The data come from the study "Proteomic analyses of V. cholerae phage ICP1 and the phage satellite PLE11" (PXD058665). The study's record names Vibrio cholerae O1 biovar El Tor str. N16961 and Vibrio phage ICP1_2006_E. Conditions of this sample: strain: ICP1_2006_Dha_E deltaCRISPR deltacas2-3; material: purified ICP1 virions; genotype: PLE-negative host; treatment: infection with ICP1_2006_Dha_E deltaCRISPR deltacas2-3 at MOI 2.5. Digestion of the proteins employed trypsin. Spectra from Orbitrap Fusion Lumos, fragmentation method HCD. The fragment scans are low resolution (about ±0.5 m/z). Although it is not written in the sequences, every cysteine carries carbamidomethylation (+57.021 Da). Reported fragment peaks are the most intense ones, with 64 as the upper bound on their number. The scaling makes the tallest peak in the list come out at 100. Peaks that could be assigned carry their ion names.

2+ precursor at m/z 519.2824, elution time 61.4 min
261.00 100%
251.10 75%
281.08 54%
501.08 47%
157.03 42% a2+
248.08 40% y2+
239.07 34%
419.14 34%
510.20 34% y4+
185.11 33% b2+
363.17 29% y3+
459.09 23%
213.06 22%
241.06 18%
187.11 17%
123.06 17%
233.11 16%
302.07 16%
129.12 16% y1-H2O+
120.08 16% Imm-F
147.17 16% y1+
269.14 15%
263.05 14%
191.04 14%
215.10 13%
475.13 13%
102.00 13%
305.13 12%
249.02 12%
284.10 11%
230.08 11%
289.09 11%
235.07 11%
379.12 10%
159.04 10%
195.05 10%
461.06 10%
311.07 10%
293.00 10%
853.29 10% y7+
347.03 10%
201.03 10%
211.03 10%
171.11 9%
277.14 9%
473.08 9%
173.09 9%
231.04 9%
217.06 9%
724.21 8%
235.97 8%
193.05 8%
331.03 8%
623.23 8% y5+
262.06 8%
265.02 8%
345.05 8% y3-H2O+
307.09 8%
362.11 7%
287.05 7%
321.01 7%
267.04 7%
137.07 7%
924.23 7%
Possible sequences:
* IAETIFN(deam)TK - 99%
PTMs: deamidation on N7
Precursor mass error: +5.9 ppm
Backbone bonds with an ion: 6 of 8
Protein match: Putative baseplate component (ORF73, F1D195)
Residues the ladder does not order: I1-A2, E3-T4